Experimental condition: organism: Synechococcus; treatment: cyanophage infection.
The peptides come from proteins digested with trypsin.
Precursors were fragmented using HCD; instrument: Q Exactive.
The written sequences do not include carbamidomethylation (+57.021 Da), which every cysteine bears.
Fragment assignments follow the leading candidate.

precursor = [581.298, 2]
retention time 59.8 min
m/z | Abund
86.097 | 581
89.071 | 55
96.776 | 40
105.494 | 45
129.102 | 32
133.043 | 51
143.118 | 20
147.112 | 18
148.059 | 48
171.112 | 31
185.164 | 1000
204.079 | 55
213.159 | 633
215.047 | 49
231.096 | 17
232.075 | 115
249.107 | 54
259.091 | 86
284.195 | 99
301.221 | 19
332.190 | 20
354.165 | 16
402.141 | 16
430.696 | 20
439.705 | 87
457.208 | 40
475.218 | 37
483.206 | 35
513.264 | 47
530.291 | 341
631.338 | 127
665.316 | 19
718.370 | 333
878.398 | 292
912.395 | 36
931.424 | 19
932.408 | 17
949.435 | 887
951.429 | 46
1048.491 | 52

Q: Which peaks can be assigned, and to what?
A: y1 +K at 147.112; y3 +NA at 332.190; y5 +PT at 530.291; y6 +T at 631.338; y7 +S at 718.370; y8 +C at 878.398; y8(2+) at 439.705; y9 +A at 949.435; y9(2+) at 475.218; b2 +IV at 213.159; b3 +A at 284.195; y1-H2O at 129.102; y5-NH3 at 513.264; y8-H2O(2+) at 430.696; y9-H2O at 931.424; y9-NH3 at 932.408; a2 at 185.164; internal VA-CO at 143.118; internal VA at 171.112; internal AC-CO at 204.079; internal AC at 232.075; immonium L/I at 86.097; immonium C(cam) at 133.043

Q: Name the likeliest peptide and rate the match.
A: {"IVACSTPTNAK": "99%"}

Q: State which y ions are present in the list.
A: y1, y3, y5, y6, y7, y8 and y9.

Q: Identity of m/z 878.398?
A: m/z 878.398 is due to y8, that is, the last 8 residues (CSTPTNAK), charge 1+.

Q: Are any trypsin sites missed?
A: None present.